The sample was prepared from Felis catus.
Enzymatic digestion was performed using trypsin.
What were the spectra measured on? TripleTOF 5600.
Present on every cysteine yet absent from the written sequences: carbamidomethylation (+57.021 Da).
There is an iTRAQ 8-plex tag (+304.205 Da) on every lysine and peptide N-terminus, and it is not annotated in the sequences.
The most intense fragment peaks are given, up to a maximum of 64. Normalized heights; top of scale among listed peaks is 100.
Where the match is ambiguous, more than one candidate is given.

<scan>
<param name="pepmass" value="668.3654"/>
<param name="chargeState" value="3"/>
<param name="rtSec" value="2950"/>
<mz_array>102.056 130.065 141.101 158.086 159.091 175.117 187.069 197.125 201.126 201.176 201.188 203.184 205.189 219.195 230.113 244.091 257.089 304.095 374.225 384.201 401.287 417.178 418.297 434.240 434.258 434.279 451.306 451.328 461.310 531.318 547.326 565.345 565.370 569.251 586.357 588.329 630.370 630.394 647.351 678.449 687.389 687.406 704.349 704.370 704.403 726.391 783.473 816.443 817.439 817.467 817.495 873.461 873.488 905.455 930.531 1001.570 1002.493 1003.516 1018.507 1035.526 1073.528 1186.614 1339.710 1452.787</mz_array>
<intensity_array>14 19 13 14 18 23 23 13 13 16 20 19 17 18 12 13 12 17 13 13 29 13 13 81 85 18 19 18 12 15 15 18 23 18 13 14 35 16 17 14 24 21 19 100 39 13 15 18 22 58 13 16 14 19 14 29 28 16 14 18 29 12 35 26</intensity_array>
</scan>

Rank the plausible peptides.
1. EPVGEGEALLGMDLLR (confident)

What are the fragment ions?
y1: 175.117
internal GEG: 244.091
internal GMD: 304.095
y3: 401.287
internal LGMD: 417.178
b1: 434.258
b2: 531.318
internal PVGEGE: 569.251
b3: 630.370
y5: 647.351
b4: 687.406
y6: 704.370
b5: 816.443
y7: 817.467
b6: 873.461
y8: 930.531
y9: 1001.570
b7: 1002.493
b8: 1073.528
b9: 1186.614